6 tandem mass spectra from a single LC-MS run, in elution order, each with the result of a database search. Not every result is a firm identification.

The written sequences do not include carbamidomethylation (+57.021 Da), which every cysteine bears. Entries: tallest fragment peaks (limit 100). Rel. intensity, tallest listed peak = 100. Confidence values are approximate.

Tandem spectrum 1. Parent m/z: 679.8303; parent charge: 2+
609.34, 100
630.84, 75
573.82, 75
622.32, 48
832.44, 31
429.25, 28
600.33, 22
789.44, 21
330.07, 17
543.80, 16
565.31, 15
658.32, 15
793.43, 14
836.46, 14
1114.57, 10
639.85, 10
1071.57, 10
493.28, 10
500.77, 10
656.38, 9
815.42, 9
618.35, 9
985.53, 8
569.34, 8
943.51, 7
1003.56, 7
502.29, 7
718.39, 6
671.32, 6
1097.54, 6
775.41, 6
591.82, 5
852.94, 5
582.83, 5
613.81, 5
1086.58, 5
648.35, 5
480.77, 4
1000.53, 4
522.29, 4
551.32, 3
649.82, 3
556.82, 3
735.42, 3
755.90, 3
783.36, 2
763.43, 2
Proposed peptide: SST[Phospho]PLHSPSPIR, probability 80%; or S[Phospho]STPLHSPSPIR, probability 10%; or something else, probability 10%
Ions assigned (top candidate): 569.34 = y5, 793.43 = y7, 1003.56 = y9, 502.29 = y9++, 551.32 = y5-H2O, 493.28 = y9-H2O++, 543.80 = y10-H3PO4++

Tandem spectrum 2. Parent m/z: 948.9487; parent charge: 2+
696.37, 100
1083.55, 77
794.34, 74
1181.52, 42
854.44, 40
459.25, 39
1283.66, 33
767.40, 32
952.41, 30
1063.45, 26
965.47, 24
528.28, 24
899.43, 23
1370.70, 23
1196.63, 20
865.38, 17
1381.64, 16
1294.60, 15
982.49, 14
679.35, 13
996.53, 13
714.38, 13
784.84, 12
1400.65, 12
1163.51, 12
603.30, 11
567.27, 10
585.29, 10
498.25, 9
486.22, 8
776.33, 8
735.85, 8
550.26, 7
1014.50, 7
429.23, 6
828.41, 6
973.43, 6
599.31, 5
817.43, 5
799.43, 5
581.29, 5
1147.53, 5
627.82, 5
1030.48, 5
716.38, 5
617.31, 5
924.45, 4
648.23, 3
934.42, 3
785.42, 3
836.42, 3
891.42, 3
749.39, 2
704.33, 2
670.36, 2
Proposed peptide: VLDTSSLTQSAPAS[Phospho]PTNK, probability 98%
Stretches of unproven order: V1-T4, P12-S14, P15-K18
Ions assigned: 459.25 = y4, 794.34 = y7, 865.38 = y8, 952.41 = y9, 1181.52 = y11, 1294.60 = y12, 1381.64 = y13, 429.23 = b4, 603.30 = b6, 716.38 = b7, 817.43 = b8, 528.28 = y5-H3PO4, 599.31 = y6-H3PO4, 696.37 = y7-H3PO4, 776.33 = y7-H2O, 767.40 = y8-H3PO4, 854.44 = y9-H3PO4, 982.49 = y10-H3PO4, 1063.45 = y10-NH3, 1083.55 = y11-H3PO4, 1163.51 = y11-H2O, 1196.63 = y12-H3PO4, 1283.66 = y13-H3PO4, 1370.70 = y14-H3PO4, 498.25 = b5-H2O, 585.29 = b6-H2O, 799.43 = b8-H2O, 1014.50 = b10-H2O

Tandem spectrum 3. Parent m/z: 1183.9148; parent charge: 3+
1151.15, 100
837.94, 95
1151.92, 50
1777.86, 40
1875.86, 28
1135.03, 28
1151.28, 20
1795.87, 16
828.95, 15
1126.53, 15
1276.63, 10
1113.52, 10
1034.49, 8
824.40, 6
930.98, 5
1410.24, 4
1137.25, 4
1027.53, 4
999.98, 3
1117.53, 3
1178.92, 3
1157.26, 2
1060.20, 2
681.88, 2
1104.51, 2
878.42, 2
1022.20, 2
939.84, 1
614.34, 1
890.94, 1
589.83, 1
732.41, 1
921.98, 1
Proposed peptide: WGQPPS[Phospho]PTPVPRPPDADPNTPSPKPLEGRPER, probability 35%; or WGQPPSPT[Phospho]PVPRPPDADPNTPSPKPLEGRPER, probability 20%; or something else, probability 45%
Ions assigned (top candidate): 614.34 = y5, 589.83 = y10++, 681.88 = y12++, 732.41 = y13++, 837.94 = y15++, 930.98 = y17++, 1060.20 = y29+++, 1875.86 = b17, 828.95 = y15-H2O++, 921.98 = y17-H2O++, 1777.86 = b17-H3PO4, 1151.28 = p-H3PO4+++

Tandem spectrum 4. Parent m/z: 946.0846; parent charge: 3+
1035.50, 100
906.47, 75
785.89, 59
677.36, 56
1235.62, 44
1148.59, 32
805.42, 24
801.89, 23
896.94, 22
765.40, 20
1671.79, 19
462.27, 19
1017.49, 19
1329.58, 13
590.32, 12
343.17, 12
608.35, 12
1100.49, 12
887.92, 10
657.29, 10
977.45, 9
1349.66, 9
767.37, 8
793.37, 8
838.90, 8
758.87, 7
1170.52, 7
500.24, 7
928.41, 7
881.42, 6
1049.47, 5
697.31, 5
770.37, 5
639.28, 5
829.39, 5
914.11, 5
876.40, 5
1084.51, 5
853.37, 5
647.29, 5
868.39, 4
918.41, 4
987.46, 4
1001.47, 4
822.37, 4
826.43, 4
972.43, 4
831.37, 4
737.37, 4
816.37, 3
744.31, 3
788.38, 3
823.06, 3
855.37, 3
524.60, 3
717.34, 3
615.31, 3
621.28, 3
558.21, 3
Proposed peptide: SQSSEGVSSLSSS[Phospho]PSNSLETQSQSLSR, probability 80%; or something else, probability 20%
Ions assigned: 462.27 = y4, 590.32 = y5, 677.36 = y6, 805.42 = y7, 906.47 = y8, 1035.50 = y9, 1148.59 = y10, 1235.62 = y11, 1349.66 = y12, 767.37 = y14++, 1049.47 = b11, 788.38 = y7-NH3, 1017.49 = y9-H2O, 758.87 = y14-NH3++, 801.89 = y15-H3PO4++, 558.21 = b6-H2O, 657.29 = b7-H2O, 744.31 = b8-H2O

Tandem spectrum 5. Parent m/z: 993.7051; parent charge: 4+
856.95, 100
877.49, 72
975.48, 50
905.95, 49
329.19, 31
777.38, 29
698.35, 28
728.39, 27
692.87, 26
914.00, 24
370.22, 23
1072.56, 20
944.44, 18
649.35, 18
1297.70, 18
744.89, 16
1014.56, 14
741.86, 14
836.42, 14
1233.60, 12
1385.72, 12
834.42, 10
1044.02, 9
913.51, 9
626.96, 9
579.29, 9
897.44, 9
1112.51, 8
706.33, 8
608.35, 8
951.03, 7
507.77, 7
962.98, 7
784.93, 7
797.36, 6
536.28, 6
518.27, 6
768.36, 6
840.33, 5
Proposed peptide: QIQPS[Phospho]PPWSYDQSYQYLGSIASPSVHPATPIS[Phospho]PGR, probability 50%; or QIQPSPPWSY[Phospho]DQSYQYLGSIASPSVHPATPIS[Phospho]PGR, probability 15%; or QIQPSPPWSYDQSY[Phospho]QYLGSIASPSVHPATPIS[Phospho]PGR, probability 10%; or QIQPSPPWS[Phospho]YDQSYQYLGSIASPSVHPATPIS[Phospho]PGR, probability 10%; or something else, probability 15%
Ions assigned (top candidate): 329.19 = y3, 706.33 = y6, 975.48 = y9, 1112.51 = y10, 698.35 = y13++, 741.86 = y14++, 777.38 = y15++, 905.95 = y18++, 1044.02 = y20++, 608.35 = y6-H3PO4, 877.49 = y9-H3PO4, 1014.56 = y10-H3PO4, 507.77 = y10-H3PO4++, 1297.70 = y13-H3PO4, 649.35 = y13-H3PO4++, 692.87 = y14-H3PO4++, 728.39 = y15-H3PO4++, 768.36 = y15-H2O++, 784.93 = y16-H3PO4++, 856.95 = y18-H3PO4++, 897.44 = y18-NH3++, 913.51 = y19-H3PO4++, 536.28 = b5-H3PO4, 518.27 = PSVHP internal

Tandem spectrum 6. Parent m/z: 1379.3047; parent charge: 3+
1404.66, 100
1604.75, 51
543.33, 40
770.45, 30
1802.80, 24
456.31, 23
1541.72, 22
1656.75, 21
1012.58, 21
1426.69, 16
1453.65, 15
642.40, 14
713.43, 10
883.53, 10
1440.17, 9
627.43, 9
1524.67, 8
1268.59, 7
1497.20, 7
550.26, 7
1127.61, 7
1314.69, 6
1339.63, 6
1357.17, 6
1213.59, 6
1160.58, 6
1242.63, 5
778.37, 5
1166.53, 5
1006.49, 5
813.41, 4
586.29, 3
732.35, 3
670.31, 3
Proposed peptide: AGSSSLTQVTDLAPSLHDLDNIFDNS[Phospho]DDDELGAVSPALR, probability 70%; or AGSSSLTQVTDLAPS[Phospho]LHDLDNIFDNSDDDELGAVSPALR, probability 15%; or something else, probability 15%
Ions assigned (top candidate): 543.33 = y5, 642.40 = y6, 713.43 = y7, 770.45 = y8, 883.53 = y9, 1012.58 = y10, 1127.61 = y11, 1242.63 = y12, 1524.67 = y14, 732.35 = b8, 1160.58 = b12, 1339.63 = y13-H2O, 1426.69 = y14-H3PO4, 1802.80 = y17-H3PO4, 586.29 = b7-H2O, 813.41 = b9-H2O, 1213.59 = b13-H2O, 550.26 = PSLHD internal

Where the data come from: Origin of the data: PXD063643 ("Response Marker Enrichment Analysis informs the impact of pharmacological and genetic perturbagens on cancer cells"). Organism of origin: Homo sapiens. Sample conditions: strain: P31/FUJ; material: acute myeloid leukaemia cell line cells; health: acute myeloid leukaemia; treatment: cytarabine; dose: 2 µM; time: 6 h; extract: phosphopeptide enrichment (TiO2). Proteolysis was carried out with trypsin. The instrument in this experiment was Q Exactive.